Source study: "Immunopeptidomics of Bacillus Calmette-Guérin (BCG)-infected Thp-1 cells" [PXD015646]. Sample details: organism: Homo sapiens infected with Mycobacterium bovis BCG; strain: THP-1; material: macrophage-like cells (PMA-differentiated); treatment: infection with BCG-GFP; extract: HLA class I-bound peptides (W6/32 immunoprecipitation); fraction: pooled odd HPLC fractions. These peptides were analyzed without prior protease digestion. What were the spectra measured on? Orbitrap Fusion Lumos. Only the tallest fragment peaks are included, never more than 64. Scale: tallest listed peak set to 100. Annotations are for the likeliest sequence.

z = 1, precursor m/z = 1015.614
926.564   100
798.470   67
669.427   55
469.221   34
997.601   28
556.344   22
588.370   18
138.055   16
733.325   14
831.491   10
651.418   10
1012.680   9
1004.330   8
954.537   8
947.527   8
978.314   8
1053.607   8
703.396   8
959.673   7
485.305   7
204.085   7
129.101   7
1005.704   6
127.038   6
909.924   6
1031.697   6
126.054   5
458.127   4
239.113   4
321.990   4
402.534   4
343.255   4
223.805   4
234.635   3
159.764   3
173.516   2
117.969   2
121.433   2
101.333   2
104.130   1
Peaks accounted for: 485.31 is internal LKDK | 556.34 is b5 | 588.37 is y5 | 651.42 is b6-H2O | 669.43 is b6 | 703.40 is y6 | 798.47 is b7 | 831.49 is y7 | 926.56 is b8 | 997.60 is precursor-H2O
Peptide call: ALKDKIEKA (0.95)
PTMs: none
Chemical formula: C45H82N12O14
Calculated monoisotopic mass: 1014.6073 Da
Cleavages seen: 7 of 8
Measured neutral mass: 1014.607 Da
Order not fixed by the main ion series: A1-L2